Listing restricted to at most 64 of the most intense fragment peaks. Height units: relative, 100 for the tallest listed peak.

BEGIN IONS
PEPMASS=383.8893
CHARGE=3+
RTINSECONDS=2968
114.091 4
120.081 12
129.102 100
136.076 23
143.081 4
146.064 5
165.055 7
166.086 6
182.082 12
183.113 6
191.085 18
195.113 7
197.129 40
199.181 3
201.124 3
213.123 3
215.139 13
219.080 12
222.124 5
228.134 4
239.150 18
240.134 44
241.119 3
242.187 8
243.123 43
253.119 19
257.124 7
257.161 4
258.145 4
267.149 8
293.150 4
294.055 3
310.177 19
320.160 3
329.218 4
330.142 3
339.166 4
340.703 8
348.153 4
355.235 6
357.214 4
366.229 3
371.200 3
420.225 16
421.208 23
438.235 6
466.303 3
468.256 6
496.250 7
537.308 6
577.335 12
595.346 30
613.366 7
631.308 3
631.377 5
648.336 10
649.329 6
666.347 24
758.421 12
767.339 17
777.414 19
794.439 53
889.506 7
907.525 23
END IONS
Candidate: ELIKEVQKY, 99%
Mods: none
Chemical formula: C53H88N12O16
Monoisotopic mass: 1148.6441 Da
Precursor error: +1.7 ppm
Intensity explained: 36%
Backbone bonds with an ion: 7 of 8
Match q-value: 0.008
Precursor neutral mass: 1148.646 Da
Residues whose order the peaks leave open: E1-L2
Fragment matches: 136.08 imm Y | 182.08 y1 | 215.14 a2 | 293.15 y2-NH3 | 310.18 y2 | 357.21 internal KEV | 420.23 y3-H2O | 421.21 y3-NH3 | 438.24 y3 | 466.30 b4-H2O | 537.31 y4 | 595.35 b5-H2O | 648.34 y5-H2O | 666.35 y5 | 777.41 y6-NH3 | 794.44 y6 | 907.53 y7

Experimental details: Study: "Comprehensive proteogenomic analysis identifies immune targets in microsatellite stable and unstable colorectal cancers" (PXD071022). The origin of the sample is Homo sapiens. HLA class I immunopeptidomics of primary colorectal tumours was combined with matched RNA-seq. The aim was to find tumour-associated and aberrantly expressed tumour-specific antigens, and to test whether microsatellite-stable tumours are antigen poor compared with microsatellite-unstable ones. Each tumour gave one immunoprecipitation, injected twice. Sample conditions: material: primary tumor tissue (large intestine); clinical group: colorectal adenocarcinoma; extract: HLA class I peptides (W6/32 immunoprecipitation). Proteolytic digestion was not part of the sample preparation. Recorded on Orbitrap Ascend.